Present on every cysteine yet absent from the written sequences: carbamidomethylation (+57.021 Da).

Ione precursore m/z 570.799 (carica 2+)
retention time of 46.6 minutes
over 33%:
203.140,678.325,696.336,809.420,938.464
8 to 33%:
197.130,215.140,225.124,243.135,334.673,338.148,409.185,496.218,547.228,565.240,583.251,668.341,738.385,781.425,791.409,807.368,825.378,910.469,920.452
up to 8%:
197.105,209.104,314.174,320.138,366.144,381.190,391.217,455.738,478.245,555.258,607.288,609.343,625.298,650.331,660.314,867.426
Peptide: AEHASSLLELA - 98%
Modifications: none
Calculated monoisotopic mass: 1139.5823 Da
Matched intensity: 86%
Neutral mass: 1139.583 Da
Stretches of unproven order: A1-H3, L10-A11
Marked peaks: 203.140 -> y2, 338.148 -> b3, 409.185 -> b4, 496.218 -> b5, 583.251 -> b6, 696.336 -> b7, 809.420 -> b8, 938.464 -> b9, 314.174 -> y3-H2O, 320.138 -> b3-H2O, 565.240 -> b6-H2O, 678.325 -> b7-H2O, 791.409 -> b8-H2O, 920.452 -> b9-H2O, 381.190 -> a4, 555.258 -> a6, 668.341 -> a7, 781.425 -> a8, 910.469 -> a9, 209.104 -> internal HA, 215.140 -> internal LE-CO, 225.124 -> internal LE-H2O, 243.135 -> internal LE

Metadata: Digestion was done with trypsin. Note that the data were acquired on Orbitrap Exploris 480 with HCD fragmentation.